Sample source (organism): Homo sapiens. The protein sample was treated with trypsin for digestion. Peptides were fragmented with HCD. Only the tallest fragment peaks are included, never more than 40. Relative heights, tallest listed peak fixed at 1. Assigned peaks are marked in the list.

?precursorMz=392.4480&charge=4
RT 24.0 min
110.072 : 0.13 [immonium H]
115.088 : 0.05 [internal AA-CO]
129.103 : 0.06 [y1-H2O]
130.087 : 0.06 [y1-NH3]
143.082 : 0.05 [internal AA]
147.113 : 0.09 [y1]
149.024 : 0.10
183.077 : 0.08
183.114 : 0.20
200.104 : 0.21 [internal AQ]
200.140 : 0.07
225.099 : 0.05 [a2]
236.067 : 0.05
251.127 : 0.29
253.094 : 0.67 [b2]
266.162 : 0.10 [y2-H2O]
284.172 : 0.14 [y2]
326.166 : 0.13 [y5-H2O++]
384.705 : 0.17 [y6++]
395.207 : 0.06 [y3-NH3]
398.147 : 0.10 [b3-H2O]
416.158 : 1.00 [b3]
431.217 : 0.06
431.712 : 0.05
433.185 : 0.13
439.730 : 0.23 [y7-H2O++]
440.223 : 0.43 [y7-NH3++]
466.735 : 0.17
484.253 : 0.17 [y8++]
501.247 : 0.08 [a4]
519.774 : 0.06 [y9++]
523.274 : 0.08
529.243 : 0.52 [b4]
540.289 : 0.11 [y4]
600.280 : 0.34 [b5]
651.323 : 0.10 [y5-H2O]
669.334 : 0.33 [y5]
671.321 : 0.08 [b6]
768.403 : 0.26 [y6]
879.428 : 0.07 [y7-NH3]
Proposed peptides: {"DHYIAAQVEQQHK": 0.99}
Formula: C68H103N21O22 | Theoretical neutral mass: 1565.7587 Da | Precursor mass error: +2.7 ppm | Intensity explained: 82% | Protein match: Cyclin-T2 (CCNT2, O60583) | Location: 454-466